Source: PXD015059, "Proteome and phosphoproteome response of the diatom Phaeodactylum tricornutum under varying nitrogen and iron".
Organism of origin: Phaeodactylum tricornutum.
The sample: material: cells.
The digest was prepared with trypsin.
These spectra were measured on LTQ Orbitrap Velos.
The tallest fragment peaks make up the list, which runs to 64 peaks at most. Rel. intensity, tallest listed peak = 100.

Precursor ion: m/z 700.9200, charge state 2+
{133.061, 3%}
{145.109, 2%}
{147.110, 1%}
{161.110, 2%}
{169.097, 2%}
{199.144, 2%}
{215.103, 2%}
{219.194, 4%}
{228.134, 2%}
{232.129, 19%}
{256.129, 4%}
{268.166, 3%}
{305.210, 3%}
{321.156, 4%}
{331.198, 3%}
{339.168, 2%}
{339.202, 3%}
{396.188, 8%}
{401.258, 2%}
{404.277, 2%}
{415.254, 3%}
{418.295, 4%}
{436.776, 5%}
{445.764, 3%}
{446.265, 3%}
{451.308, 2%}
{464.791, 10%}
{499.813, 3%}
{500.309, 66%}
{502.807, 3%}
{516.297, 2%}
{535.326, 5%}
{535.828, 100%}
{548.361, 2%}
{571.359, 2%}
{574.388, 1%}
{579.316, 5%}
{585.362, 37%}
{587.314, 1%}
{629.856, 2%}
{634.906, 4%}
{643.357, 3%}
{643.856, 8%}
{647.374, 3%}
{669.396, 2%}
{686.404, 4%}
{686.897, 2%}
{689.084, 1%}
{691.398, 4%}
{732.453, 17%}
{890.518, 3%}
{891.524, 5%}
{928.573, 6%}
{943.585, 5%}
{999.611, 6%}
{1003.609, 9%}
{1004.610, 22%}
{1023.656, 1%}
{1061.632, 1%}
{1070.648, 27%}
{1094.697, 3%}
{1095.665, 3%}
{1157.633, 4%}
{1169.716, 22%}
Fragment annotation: {"y1 +N": 133.061, "y2 +V": 232.129, "y3 +V": 331.198, "y7": 669.396, "b1 +[+304.2054]-V": 404.277, "b5": 732.453, "b7 +PV": 928.573, "b8 +A": 999.611, "b9 +A": 1070.648, "b10 +V": 1169.716, "y2-NH3": 215.103, "internal-GLP": 268.166, "internal-AGLP": 339.202, "whole tag": 305.210}
Proposed sequence: [+304.2054]-VSAGLPVAAVVN
Conf.: high, 99%
Chemical formula: C56[13C]7H109N16[15N]O18 | Calculated mass: 1399.8342 Da | Intensity explained: 24% | Bonds covered: 7 of 11 | Taxon: Phaeodactylum tricornutum | Cleavage: one end was not made by the enzyme | Residues the ladder does not order: S2-L5, P6-V7